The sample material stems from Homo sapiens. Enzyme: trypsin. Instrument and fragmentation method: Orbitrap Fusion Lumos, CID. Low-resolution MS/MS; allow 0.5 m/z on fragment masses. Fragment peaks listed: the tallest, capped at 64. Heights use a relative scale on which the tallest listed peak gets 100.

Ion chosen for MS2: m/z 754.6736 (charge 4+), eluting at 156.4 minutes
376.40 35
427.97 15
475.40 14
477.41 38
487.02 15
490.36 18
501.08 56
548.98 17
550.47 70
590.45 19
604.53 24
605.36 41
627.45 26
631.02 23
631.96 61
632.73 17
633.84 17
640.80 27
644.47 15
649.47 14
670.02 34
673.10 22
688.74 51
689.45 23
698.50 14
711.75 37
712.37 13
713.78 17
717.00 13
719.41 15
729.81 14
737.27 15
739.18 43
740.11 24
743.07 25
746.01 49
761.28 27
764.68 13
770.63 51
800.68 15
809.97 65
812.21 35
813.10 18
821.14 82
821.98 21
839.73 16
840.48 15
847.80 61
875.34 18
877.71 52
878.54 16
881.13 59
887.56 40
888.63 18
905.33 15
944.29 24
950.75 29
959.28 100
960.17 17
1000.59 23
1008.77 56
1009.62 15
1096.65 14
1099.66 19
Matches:
1. [TMT6plex]-AVLMENIVYLTNSLELEHIEVK[TMT6plex] (prob. 99%)
Formula: C131[13C]8H229N29[15N]2O40S; Precursor error: -3.8 ppm; Backbone bonds with an ion: 13 of 21; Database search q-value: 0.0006; From protein: Leucine--tRNA ligase, cytoplasmic (LARS1, Q9P2J5); Species: Homo sapiens; Precursor neutral mass: 3014.665 Da; Residues whose order the peaks leave open: A1-M4, E5-N6, N12-S13, L14-E15, L16-E17, H18-I19
Assignments:
376.40 35 y1
427.97 15 y5^2+
475.40 14 y2
477.41 38 ?
487.02 15 ?
490.36 18 ?
501.08 56 ?
548.98 17 y7^2+
550.47 70 ?
590.45 19 ?
604.53 24 y3
605.36 41 ?
627.45 26 ?
631.02 23 ?
631.96 61 ?
632.73 17 ?
633.84 17 ?
640.80 27 ?
644.47 15 b4
649.47 14 ?
670.02 34 y9^2+
673.10 22 ?
688.74 51 ?
689.45 23 ?
698.50 14 ?
711.75 37 ?
712.37 13 ?
713.78 17 ?
717.00 13 ?
719.41 15 ?
729.81 14 ?
737.27 15 ?
739.18 43 b11^2+
740.11 24 ?
743.07 25 ?
746.01 49 ?
761.28 27 ?
764.68 13 ?
770.63 51 y11^2+
800.68 15 ?
809.97 65 ?
812.21 35 ?
813.10 18 ?
821.14 82 y12^2+
821.98 21 ?
839.73 16 b13^2+
840.48 15 ?
847.80 61 ?
875.34 18 ?
877.71 52 y13^2+
878.54 16 ?
881.13 59 ?
887.56 40 b6
888.63 18 b6 M+1
905.33 15 ?
944.29 24 ?
950.75 29 ?
959.28 100 y14^2+
960.17 17 ?
1000.59 23 b7
1008.77 56 y15^2+
1009.62 15 ?
1096.65 14 y7
1099.66 19 b8